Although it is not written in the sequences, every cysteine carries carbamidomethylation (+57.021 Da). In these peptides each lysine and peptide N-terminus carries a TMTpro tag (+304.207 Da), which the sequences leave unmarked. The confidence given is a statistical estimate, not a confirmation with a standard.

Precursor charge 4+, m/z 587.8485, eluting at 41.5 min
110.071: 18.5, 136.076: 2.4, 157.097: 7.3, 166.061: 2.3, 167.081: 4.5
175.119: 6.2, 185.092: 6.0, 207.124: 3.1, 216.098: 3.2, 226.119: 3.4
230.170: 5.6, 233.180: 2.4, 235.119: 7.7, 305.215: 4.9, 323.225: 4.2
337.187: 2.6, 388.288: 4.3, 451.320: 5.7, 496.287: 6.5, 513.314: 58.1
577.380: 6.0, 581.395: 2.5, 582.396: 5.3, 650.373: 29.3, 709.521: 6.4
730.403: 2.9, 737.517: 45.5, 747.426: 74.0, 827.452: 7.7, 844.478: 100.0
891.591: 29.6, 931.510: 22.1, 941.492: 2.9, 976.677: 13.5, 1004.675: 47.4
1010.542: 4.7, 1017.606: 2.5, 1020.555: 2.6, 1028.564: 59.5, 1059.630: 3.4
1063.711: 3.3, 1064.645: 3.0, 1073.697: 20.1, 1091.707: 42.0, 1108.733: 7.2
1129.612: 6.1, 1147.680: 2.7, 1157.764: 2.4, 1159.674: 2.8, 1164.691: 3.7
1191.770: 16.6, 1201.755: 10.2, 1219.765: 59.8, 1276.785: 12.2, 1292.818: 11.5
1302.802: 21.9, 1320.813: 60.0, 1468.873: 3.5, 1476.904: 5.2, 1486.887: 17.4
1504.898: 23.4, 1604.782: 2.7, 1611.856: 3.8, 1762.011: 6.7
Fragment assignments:
ion	m/z
y1 +R	175.119
y4 +PQL	513.314
y5 +H	650.373
y6 +P	747.426
y7 +P	844.478
y8 +S	931.510
y9 +P	1028.564
y10 +T	1129.612
y15	1611.856
b1 +K	737.517
b3 +PG	891.591
b4 +L	1004.675
b5 +S	1091.707
b6 +Q	1219.765
b7 +T	1320.813
b9 +PS	1504.898
y4-NH3	496.287
y6-NH3	730.403
y7-NH3	827.452
b5-H2O	1073.697
b6-H2O	1201.755
b7-H2O	1302.802
b9-H2O	1486.887
a1	709.521
a4	976.677
a5	1063.711
a6	1191.770
a7	1292.818
a9	1476.904
internal PS-CO	157.097
internal PS-H2O	167.081
internal PS	185.092
internal PH-CO	207.124
internal SQ	216.098
internal PQ	226.119
internal PH	235.119
imm H	110.071
whole tag	305.215
Proposed peptide: KPGLSQTPSPPHPQLR - 99%
Theoretical neutral mass: 2347.3621 Da
Bond coverage: 12 of 15
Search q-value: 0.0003
Source protein: Cortactin-binding protein 2 (Cttnbp2, Q2IBD4)
Protein positions: 546-561
Precursor neutral mass: 2347.365 Da
Order taken from the database: P2-G3, P13-L15

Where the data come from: Sample organism: Rattus norvegicus. The sample: material: hippocampus; time: young adult (8 weeks old at start); tmt mix: ethanol gavage and water gavage rats; fraction: 15. Digestion: trypsin. Data were collected on Q Exactive HF.